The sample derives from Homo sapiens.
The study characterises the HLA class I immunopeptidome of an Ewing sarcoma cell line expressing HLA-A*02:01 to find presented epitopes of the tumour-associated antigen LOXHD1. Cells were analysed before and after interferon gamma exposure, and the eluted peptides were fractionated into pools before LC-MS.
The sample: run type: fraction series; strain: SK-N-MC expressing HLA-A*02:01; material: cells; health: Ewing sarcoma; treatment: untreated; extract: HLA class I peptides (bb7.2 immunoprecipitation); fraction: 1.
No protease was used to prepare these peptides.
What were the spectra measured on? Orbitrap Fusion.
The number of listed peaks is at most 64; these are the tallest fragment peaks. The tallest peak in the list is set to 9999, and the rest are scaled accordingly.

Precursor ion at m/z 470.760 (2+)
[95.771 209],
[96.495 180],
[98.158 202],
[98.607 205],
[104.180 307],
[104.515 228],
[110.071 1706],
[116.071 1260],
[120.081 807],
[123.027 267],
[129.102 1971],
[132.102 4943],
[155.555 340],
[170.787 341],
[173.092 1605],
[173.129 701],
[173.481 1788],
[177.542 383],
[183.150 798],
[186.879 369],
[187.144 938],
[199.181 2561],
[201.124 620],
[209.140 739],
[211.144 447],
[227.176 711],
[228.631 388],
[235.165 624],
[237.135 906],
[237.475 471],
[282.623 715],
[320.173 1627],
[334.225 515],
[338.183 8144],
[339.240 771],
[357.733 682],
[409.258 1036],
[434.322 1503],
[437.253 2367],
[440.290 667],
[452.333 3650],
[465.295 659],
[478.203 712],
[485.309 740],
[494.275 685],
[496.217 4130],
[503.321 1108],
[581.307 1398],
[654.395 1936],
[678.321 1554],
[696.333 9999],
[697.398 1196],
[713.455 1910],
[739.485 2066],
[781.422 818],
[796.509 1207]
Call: SLHVGSDLL (99%)
Modifications: none; Monoisotopic mass: 939.5025 Da; Share of listed intensity explained: 47%; Protein match: Plexin-B2 (PLXNB2, O15031); Protein's organism: Homo sapiens; Measured neutral mass: 939.505 Da
Labelled peaks:
- b7, 696.333
- b3, 338.183
- y1, 132.102
- b4, 437.253
- immonium H, 110.071
- b3-H2O, 320.173
- b7-H2O, 678.321
- b6, 581.307
- a4, 409.258
- int. HV, 237.135
- int. HV-CO, 209.140
- y2-H2O, 227.176
- a2, 173.129
- b5, 494.275
- b2, 201.124